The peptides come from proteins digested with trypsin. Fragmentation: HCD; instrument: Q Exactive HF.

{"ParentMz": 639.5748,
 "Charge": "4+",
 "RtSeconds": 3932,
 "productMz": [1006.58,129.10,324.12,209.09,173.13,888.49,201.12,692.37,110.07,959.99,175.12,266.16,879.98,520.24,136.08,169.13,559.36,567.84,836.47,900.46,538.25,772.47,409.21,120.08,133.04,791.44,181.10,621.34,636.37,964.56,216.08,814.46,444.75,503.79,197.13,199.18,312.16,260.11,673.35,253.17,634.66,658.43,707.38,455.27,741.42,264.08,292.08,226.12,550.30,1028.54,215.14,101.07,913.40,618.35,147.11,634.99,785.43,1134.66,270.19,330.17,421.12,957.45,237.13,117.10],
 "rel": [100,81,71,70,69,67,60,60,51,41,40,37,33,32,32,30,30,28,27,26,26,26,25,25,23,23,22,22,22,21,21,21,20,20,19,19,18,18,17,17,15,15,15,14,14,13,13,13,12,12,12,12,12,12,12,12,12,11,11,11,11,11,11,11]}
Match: (pyro)-QPDLTVC(cam)MEQVHKPHNVSAIIR 0.99
Elemental formula: C110H179N33O33S2
Precursor error: -3.3 ppm
Explained intensity: 60%
Bond coverage: 14 of 21
Stretches of unproven order: Q1-P2, L4-T5, E9-V11, S18-I21
Annotated peaks: 101.07 = imm(Q) | 110.07 = imm(H) | 133.04 = imm(C(cam)) | 173.13 = int TV-CO | 175.12 = y1 | 181.10 = a2 | 197.13 = int LT-H2O | 201.12 = int TV | 209.09 = b2 | 215.14 = int LT | 237.13 = int VH | 260.11 = int VC(cam) | 264.08 = int C(cam)M-CO | 266.16 = int HK | 270.19 = y2-H2O | 292.08 = int C(cam)M | 312.16 = int DLT-H2O | 324.12 = b3 | 330.17 = int DLT | 421.12 = int C(cam)ME | 455.27 = y8²⁺ | 503.79 = y9²⁺ | 520.24 = b5-H2O | 538.25 = b5 | 559.36 = y5 | 567.84 = y10²⁺ | 636.37 = y11²⁺ | 658.43 = y6 | 673.35 = y17³⁺ | 741.42 = y13-NH3²⁺ | 772.47 = y7 | 814.46 = y14²⁺ | 879.98 = y15²⁺ | 959.99 = y16²⁺ | 1006.58 = y9